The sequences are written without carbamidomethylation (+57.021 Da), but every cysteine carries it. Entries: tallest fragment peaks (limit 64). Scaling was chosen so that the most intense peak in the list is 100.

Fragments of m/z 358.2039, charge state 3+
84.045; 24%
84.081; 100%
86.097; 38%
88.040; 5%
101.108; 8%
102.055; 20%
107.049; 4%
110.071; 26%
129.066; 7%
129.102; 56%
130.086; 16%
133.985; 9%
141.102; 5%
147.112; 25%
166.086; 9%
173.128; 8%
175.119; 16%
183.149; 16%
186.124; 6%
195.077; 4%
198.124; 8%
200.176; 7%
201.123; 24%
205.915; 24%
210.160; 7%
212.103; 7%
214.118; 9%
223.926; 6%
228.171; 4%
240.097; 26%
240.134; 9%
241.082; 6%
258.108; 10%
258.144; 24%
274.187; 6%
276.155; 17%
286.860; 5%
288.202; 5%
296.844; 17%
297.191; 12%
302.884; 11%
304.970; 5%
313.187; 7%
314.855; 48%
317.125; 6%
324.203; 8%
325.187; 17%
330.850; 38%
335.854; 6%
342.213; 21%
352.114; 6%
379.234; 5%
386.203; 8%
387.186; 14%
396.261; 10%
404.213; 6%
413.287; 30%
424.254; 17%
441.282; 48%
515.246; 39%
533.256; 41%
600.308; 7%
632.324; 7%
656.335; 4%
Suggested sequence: KVNVVEQEK - 99%
Molecular formula: C46H81N13O16 | Calculated monoisotopic mass: 1071.5924 Da | Cleavages seen: 7 of 8 | Order taken from the database: K1-V2
Annotated peaks:
84.045; 24% [imm(E-H2O)]
84.081; 100% [imm(K-NH3)]
86.097; 38% [?]
88.040; 5% [?]
101.108; 8% [a1]
102.055; 20% [imm(E)]
107.049; 4% [?]
110.071; 26% [?]
129.066; 7% [?]
129.102; 56% [y1-H2O]
130.086; 16% [y1-NH3]
133.985; 9% [?]
141.102; 5% [?]
147.112; 25% [y1]
166.086; 9% [?]
173.128; 8% [?]
175.119; 16% [?]
183.149; 16% [?]
186.124; 6% [?]
195.077; 4% [?]
198.124; 8% [?]
200.176; 7% [a2]
201.123; 24% [?]
205.915; 24% [?]
210.160; 7% [b2-H2O]
212.103; 7% [?]
214.118; 9% [?]
223.926; 6% [?]
228.171; 4% [b2]
240.097; 26% [?]
240.134; 9% [?]
241.082; 6% [?]
258.108; 10% [?]
258.144; 24% [y2-H2O]
274.187; 6% [?]
276.155; 17% [y2]
286.860; 5% [?]
288.202; 5% [?]
296.844; 17% [?]
297.191; 12% [?]
302.884; 11% [?]
304.970; 5% [?]
313.187; 7% [internal-VNV]
314.855; 48% [?]
317.125; 6% [?]
324.203; 8% [b3-H2O]
325.187; 17% [b3-NH3]
330.850; 38% [?]
335.854; 6% [?]
342.213; 21% [b3]
352.114; 6% [?]
379.234; 5% [?]
386.203; 8% [y3-H2O]
387.186; 14% [y3-NH3]
396.261; 10% [?]
404.213; 6% [y3]
413.287; 30% [a4]
424.254; 17% [b4-NH3]
441.282; 48% [b4]
515.246; 39% [y4-H2O]
533.256; 41% [y4]
600.308; 7% [?]
632.324; 7% [y5]
656.335; 4% [?]

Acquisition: Organism: Mus musculus. Conditions of this sample: genotype: wild type; treatment: IgG control pull-down. The protein sample was treated with trypsin for digestion. The measurements used Q Exactive as the mass spectrometer and HCD for fragmentation.